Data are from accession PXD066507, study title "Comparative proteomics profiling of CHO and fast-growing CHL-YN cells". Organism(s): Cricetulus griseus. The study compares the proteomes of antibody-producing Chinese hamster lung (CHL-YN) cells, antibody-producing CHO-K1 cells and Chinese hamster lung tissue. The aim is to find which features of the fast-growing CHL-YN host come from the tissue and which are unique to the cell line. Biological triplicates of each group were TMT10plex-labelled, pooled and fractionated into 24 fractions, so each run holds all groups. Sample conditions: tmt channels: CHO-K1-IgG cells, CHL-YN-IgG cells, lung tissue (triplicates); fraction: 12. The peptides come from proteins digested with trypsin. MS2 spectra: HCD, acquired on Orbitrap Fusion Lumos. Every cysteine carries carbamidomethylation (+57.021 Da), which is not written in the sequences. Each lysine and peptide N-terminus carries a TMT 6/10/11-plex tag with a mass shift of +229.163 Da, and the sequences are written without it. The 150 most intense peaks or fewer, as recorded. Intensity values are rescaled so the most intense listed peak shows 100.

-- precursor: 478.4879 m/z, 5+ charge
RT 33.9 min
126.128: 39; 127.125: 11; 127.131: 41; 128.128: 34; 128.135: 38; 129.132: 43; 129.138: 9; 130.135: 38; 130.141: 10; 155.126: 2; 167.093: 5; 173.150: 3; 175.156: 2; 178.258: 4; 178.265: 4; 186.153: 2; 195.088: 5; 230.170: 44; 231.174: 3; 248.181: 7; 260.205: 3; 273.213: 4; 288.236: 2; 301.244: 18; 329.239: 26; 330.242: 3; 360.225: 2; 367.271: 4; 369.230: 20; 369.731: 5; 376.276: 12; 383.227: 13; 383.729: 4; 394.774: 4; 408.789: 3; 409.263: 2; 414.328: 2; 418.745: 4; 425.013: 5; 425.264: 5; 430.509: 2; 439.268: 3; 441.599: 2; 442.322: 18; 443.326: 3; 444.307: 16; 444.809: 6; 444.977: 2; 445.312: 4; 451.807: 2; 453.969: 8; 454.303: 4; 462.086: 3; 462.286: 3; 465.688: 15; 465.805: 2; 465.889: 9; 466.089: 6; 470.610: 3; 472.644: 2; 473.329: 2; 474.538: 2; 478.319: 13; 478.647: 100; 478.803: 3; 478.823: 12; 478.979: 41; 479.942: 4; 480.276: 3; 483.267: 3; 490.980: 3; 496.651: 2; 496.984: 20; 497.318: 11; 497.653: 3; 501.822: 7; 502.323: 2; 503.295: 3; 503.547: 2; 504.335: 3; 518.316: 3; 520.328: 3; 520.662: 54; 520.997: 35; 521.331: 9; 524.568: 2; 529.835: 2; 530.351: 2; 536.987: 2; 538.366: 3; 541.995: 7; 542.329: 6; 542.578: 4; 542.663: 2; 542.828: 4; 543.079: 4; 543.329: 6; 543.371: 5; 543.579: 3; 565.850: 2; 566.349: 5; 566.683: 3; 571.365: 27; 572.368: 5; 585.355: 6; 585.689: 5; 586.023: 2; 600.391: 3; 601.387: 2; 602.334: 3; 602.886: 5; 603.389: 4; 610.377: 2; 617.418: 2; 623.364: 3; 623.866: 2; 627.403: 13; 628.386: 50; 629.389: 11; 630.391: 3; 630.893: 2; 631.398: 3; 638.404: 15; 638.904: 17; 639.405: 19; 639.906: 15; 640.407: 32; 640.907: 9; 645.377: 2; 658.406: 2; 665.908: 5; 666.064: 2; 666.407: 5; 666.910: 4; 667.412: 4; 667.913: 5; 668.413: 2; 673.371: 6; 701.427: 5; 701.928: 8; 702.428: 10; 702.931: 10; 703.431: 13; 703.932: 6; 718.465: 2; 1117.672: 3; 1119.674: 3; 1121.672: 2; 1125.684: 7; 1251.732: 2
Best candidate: VLEGHAEKDAM[+15.9949]KK
ID confidence: 99%
Molecular formula: C94[13C]16H186N22[15N]4O29S; Precursor mass error: +0.6 ppm; Matched intensity: 43%; Bonds covered: 10 of 12; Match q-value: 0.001; Protein match: Lupus La protein homolog (Ssb, G3GU92); Neutral mass: 2387.403 Da; Order taken from the database: D9-M11
Fragment annotation: 628.39 b4; 230.17 tag ion; 129.13 reporter ion; 127.13 reporter ion; 126.13 reporter ion; 130.14 reporter ion; 128.14 reporter ion; 128.13 reporter ion; 571.37 b3; 329.24 b1; 442.32 b2; 301.24 a1; 465.69 precursor-64^5; 383.23 b5^2; 376.28 y1; 629.39 b4 iso1; 127.13 reporter ion; 130.14 reporter ion; 465.89 precursor-64^5 iso1; 129.14 reporter ion; 542.00 y8^3; 466.09 precursor-64^5 iso2; 673.37 internal AEKD; 542.33 y8^3 iso1; 572.37 b3 iso1; 543.37 a3; 367.27 y2^2; 418.75 b6^2; 383.73 b5^2 iso1; 330.24 b1 iso1; 231.17 tag ion iso1; 483.27 b7^2; 443.33 b2 iso1; 518.32 y7^3; 602.33 internal EKD; 630.39 b4 iso2; 600.39 a4; 414.33 a2; 441.60 b8^3; 610.38 b4-18; 542.66 y8^3 iso2